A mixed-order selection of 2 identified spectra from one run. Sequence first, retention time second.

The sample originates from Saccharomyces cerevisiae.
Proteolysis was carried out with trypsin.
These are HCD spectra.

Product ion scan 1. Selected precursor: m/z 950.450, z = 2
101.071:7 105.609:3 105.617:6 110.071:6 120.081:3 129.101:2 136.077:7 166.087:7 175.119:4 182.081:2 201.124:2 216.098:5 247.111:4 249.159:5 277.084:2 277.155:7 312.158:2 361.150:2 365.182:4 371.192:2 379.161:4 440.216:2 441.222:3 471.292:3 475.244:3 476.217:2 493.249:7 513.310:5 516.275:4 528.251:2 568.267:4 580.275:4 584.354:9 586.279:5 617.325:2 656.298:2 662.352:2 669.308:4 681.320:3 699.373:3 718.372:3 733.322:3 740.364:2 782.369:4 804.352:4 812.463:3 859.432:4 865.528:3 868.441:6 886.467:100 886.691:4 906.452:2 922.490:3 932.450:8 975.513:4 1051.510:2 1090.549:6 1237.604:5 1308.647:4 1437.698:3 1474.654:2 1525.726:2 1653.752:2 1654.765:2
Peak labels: 175.119 -> y1 | 513.310 -> y4 | 584.354 -> y5 | 699.373 -> y6 | 812.463 -> y7 | 975.513 -> y8 | 1090.549 -> y9 | 1237.604 -> y10 | 1308.647 -> y11 | 1437.698 -> y12 | 1653.752 -> y14 | 247.111 -> b2 | 101.071 -> immonium Q | 120.081 -> immonium F | 136.077 -> immonium Y | 1654.765 -> y14 isotope
Call: VM[Oxidation]ESEAFDYLDAPIQR
Probability correct: 99%
tR = 58.0 min

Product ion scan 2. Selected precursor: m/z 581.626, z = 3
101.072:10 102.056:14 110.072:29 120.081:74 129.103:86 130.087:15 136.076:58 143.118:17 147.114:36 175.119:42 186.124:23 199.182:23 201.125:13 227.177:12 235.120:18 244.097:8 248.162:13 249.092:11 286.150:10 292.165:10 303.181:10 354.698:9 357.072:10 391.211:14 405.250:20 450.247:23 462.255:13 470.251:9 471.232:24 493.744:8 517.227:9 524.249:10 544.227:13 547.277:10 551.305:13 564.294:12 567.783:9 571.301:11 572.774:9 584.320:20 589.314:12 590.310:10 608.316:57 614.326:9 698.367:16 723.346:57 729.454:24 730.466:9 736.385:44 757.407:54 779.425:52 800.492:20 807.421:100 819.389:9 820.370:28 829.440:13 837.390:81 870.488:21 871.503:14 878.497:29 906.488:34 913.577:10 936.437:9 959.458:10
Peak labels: 175.119 -> y1 | 303.181 -> y2 | 450.247 -> y3 | 551.305 -> y4 | 608.316 -> y5 | 723.346 -> y6 | 837.390 -> y7 | 391.211 -> b3 | 589.314 -> b5 | 736.385 -> b6 | 807.421 -> b7 | 906.488 -> b8 | 286.150 -> y2-NH3 | 590.310 -> y5-H2O | 819.389 -> y7-H2O | 820.370 -> y7-NH3 | 470.251 -> b4-H2O | 471.232 -> b4-NH3 | 571.301 -> b5-H2O | 779.425 -> a7 | 878.497 -> a8 | 101.072 -> immonium Q | 120.081 -> immonium F | 136.076 -> immonium Y
Call: YARPTFAVNN[Deamidated]GTFQR
Probability correct: 99%
tR = 35.1 min